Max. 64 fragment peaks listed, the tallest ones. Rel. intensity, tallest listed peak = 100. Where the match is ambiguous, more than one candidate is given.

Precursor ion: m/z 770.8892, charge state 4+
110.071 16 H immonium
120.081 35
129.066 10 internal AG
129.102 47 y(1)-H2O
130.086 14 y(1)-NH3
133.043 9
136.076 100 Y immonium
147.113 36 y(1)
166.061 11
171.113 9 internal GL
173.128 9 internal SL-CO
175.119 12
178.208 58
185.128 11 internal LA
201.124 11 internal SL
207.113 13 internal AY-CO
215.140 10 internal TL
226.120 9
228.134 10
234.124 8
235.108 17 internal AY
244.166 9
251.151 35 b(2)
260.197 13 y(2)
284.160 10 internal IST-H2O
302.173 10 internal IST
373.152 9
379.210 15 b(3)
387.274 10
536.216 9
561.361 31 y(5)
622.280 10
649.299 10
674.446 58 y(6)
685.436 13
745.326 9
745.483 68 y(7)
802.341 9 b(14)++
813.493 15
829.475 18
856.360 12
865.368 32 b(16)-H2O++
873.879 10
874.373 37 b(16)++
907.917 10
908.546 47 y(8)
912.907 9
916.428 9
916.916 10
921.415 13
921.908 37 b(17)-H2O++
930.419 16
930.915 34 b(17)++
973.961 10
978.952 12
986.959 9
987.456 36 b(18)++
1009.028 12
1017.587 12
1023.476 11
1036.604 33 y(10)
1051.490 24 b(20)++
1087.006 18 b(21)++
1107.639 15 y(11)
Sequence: IHQNN[Deamidated]GLDTENNHN[Deamidated]GSLLAGAYAISTLIK (very low, 30%); IHQNN[Deamidated]GLDTEN[Deamidated]NHNGSLLAGAYAISTLIK (very low, 15%); IHQN[Deamidated]N[Deamidated]GLDTENNHNGSLLAGAYAISTLIK (very low, 15%); IHQNN[Deamidated]GLDTENN[Deamidated]HNGSLLAGAYAISTLIK (very low, 10%)
Measured neutral mass: 3079.528 Da

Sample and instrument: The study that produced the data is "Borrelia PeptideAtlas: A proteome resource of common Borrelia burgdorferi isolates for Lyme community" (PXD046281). The sample was taken from Borreliella burgdorferi. Recorded for this sample: run type: fraction series; strain: B31-5A4; extract: total proteome, high pH reversed-phase fractionation; fraction: fraction 9.